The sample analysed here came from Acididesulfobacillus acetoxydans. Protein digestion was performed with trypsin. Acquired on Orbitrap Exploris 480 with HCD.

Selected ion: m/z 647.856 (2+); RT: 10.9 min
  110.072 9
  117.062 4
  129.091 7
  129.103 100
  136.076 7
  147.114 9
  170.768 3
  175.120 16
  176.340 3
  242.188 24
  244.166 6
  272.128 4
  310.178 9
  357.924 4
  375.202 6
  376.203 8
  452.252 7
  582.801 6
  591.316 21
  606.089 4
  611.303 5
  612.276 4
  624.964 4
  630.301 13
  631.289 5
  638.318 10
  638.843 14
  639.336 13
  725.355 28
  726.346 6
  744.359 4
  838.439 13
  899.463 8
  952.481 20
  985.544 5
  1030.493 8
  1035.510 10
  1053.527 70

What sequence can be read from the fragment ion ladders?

The 2+ precursor at m/z 647.856 corresponds to a neutral mass of 1293.697 Da.

The y series is read from the C-terminus and starts from water plus a proton (19.018):
y1 147.114: +128.096 = K
y2 310.178: +163.064 = Y
y4 452.252: +142.074 = maybe A + A
y(n) 638.318: +186.066 = a gap, perhaps W, or A + D, or E + G
y(n) 725.355: +87.037 = S
y(n) 838.439: +113.084 = L/I
y(n) 952.481: +114.042 = N
y(n) 1053.527: +101.046 = T
What is left from the last y ion to MH+: 241.18 = a gap, perhaps K + L/I

Reading the b ions from the N-terminus, with a proton (1.007) as the start:
b2 242.188: +241.181 = a gap, perhaps K + L/I
b(n) 985.544: +743.356 = residues not identified by this step
End of the b ladder to MH+ - H2O: 291.15 = a gap, perhaps K + Y

What the steps support is {241.181}TNLS{186.066}{142.074}YK; they leave the rest open. L = Leu or Ile.

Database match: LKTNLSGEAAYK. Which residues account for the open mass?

241.181 = LK (calculated 241.179)
186.066 = GE (calculated 186.064)
142.074 = AA (calculated 142.074)
The peptide's calculated mass is 1293.693 Da.

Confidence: very high
Peaks accounted for: 129.103 y(1)-H2O, 136.076 Y immonium, 147.114 y(1), 242.188 b(2), 272.128 EAA internal, 310.178 y(2), 452.252 y(4), 582.801 y(11)-NH3(2+), 591.316 y(11)(2+), 638.318 y(6), 725.355 y(7), 838.439 y(8), 952.481 y(9), 985.544 b(10), 1035.510 y(10)-H2O, 1053.527 y(10)